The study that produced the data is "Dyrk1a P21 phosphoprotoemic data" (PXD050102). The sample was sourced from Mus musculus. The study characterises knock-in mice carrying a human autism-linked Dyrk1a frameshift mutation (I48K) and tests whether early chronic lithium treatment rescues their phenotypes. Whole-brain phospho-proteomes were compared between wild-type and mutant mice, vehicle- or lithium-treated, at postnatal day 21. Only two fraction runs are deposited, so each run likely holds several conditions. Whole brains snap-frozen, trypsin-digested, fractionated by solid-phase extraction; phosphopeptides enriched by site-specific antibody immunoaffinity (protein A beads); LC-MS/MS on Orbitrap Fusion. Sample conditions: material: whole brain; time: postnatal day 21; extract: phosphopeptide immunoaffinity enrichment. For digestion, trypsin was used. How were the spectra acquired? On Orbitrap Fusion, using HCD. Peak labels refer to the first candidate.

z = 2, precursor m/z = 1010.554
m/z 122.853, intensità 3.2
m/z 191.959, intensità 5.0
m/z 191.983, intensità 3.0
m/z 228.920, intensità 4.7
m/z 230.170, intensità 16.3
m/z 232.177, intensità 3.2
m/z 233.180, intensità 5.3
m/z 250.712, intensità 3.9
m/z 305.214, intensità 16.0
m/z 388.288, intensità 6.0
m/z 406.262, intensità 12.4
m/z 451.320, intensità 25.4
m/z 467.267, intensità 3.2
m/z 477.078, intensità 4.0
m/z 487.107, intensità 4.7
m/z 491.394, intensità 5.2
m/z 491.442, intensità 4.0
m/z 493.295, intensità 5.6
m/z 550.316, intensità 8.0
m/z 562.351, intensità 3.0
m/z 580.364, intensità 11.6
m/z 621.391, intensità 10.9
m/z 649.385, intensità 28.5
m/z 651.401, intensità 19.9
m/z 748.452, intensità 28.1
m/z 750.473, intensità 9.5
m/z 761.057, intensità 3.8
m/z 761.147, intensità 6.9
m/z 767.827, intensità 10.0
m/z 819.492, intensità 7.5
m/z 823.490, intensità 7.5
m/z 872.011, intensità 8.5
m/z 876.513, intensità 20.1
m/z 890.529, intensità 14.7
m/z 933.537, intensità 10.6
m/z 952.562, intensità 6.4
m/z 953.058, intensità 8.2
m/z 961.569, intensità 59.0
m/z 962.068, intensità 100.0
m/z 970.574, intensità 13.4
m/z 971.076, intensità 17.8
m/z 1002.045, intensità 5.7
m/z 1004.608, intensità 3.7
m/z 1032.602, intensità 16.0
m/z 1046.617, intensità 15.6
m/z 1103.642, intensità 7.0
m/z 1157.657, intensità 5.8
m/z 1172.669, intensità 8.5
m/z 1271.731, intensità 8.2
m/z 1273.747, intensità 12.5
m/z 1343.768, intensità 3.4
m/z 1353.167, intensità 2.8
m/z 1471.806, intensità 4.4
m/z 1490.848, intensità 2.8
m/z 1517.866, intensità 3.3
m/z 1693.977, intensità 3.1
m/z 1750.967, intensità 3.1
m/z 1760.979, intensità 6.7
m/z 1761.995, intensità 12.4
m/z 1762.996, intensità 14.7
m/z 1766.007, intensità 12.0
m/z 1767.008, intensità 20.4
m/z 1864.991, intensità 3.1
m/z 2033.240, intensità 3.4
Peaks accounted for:
  305.214 cleaved tag
  406.262 b1
  451.320 y1
  493.295 b2
  550.316 b3
  562.351 y2-H2O
  580.364 y2
  621.391 a4
  649.385 b4
  651.401 y3
  748.452 b5
  750.473 y4
  819.492 y5-H3PO4
  876.513 b6
  890.529 y6-H3PO4
  933.537 b7
  961.569 parent-H3PO4²⁺
  962.068 parent-H3PO4²⁺ 13C
  1002.045 parent-NH3²⁺
  1004.608 a8
  1032.602 b8
  1046.617 y8-H3PO4
  1103.642 b9
  1172.669 b10-H3PO4
  1271.731 b11-H3PO4
  1273.747 y10-H3PO4
  1471.806 b13-H3PO4
Best candidate: [TMTpro]-TSGVVQGVAS[Phospho]VAEK[TMTpro] 99%
Modified residues: a TMTpro tag on the N-terminus, phosphorylation on S10 and a TMTpro tag on K14
Share of listed intensity explained: 65%
Bonds covered: 13 of 13
Protein match: Beta-synuclein (Sncb, Q91ZZ3)
Protein positions: 44-57